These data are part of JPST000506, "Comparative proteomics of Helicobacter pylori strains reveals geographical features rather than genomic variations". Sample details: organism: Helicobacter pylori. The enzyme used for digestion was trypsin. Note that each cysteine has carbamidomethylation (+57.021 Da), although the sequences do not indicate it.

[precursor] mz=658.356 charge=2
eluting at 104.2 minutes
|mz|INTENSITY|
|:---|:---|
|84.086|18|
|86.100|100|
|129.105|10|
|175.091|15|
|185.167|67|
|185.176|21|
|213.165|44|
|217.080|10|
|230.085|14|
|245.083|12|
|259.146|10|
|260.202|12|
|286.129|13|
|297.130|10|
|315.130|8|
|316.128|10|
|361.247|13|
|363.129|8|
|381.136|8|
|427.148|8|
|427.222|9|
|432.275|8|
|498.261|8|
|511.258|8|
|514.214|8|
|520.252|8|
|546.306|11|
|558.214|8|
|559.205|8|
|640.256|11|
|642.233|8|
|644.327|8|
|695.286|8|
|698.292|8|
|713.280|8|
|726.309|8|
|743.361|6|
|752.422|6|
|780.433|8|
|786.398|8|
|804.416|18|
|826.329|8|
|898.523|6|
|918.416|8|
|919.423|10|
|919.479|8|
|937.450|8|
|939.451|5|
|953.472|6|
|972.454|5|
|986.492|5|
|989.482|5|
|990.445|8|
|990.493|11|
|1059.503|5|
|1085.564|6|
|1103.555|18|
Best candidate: IVLANEEDATLK (almost certain)
Bonds covered: 6 of 11 | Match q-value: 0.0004 | Protein match: Trigger factor (tig, A0AAD1DBY8) | Protein positions: 259-270 | Stretches of unproven order: I1-V2, N5-D8, L11-K12
Peak identities:
185.167,a2+
1103.555,y10+
361.247,y3+
260.202,y2+
990.493,y9+
919.423,y8+
315.130,int ANE
432.275,y4+
937.450,b9-H2O+
1085.564,y10-H2O+
972.454,y9-H2O+